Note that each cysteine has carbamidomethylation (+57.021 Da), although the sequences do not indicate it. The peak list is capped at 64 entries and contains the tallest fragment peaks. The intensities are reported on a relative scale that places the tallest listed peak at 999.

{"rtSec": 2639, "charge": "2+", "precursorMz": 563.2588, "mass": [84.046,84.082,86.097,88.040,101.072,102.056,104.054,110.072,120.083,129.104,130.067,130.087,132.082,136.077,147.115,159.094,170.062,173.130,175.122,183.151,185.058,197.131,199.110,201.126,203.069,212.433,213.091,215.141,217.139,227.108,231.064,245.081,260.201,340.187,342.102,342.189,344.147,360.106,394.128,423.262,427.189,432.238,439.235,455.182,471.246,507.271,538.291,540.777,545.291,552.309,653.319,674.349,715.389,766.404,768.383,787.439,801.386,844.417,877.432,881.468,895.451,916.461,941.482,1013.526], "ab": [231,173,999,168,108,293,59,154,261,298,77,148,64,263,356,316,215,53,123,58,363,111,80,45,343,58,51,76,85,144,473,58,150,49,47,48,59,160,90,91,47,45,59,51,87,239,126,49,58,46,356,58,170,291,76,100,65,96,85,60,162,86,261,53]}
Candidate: DEVEDDYIK (prob. 99%)
Mods: none | Calculated mass: 1124.4873 Da | Precursor mass error: +13.9 ppm | Explained intensity: 42% | Backbone bonds with an ion: 7 of 8 | Residues whose order the peaks leave open: D1-E2
Explained peaks: immonium L/I = 86.097, y5 = 653.319, y1 = 147.115, y1-H2O = 129.104, immonium E = 102.056, immonium Y = 136.077, immonium E-H2O = 84.046, immonium K-NH3 = 84.082, a1 = 88.040, internal EDD = 360.106, y2 = 260.201, y1-NH3 = 130.087, y4 = 538.291, y3 = 423.262, internal DDY = 394.128, b3 = 344.147, b2 = 245.081, b4-H2O = 455.182

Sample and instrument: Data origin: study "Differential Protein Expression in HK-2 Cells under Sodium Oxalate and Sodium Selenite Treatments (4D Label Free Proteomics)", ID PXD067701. Sample organism: Homo sapiens. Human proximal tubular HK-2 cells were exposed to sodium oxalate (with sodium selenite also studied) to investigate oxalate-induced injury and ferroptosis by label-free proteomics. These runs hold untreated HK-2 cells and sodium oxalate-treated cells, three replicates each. The sample: strain: HK-2; material: cells; treatment: sodium oxalate. Digested with trypsin. The mass spectrometer used was Q Exactive, with HCD as the fragmentation method.